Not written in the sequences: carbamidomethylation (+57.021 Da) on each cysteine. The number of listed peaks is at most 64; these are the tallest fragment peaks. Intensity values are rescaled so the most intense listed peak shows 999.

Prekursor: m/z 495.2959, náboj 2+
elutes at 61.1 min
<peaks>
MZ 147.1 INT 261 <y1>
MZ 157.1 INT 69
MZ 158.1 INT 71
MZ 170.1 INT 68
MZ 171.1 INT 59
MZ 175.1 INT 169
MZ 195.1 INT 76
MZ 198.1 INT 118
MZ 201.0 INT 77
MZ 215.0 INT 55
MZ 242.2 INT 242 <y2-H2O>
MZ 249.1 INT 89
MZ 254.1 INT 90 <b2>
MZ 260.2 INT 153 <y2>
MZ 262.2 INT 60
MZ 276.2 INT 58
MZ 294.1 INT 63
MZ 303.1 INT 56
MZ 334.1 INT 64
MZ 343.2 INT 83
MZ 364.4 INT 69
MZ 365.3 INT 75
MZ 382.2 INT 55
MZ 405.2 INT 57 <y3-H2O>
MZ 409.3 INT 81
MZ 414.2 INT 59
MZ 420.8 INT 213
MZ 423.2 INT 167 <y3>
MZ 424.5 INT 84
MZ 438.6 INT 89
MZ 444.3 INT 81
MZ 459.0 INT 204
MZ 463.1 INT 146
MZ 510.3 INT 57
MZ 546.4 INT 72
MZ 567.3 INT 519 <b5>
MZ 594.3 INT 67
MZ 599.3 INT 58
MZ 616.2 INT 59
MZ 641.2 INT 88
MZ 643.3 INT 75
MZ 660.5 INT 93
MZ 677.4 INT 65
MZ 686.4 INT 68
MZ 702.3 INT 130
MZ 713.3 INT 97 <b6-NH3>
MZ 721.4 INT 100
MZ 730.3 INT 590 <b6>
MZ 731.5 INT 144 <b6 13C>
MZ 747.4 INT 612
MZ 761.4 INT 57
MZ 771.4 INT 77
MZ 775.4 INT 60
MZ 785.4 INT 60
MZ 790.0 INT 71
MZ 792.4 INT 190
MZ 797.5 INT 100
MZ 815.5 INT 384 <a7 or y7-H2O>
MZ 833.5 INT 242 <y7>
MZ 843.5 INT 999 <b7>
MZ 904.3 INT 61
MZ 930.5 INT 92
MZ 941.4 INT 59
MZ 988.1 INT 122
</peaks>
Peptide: RPLAEYIK, probability 0.99
PTMs: none | Precursor error: +6.7 ppm | Cleavages seen: 5 of 7 | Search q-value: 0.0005

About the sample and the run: Sampled organism(s): Leishmania donovani. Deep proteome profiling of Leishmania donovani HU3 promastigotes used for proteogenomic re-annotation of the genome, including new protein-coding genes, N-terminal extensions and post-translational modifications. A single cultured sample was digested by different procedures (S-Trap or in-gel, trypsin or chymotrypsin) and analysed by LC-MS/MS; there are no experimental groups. Sample conditions: strain: HU3; material: promastigote cells; time: mid-logarithmic growth phase; medium: RPMI with 10% fetal bovine serum and hemin. The proteins underwent trypsin digestion. The experiment used LTQ Orbitrap Velos as its mass spectrometer. Fragment masses are of low resolution, good to about 0.5 m/z.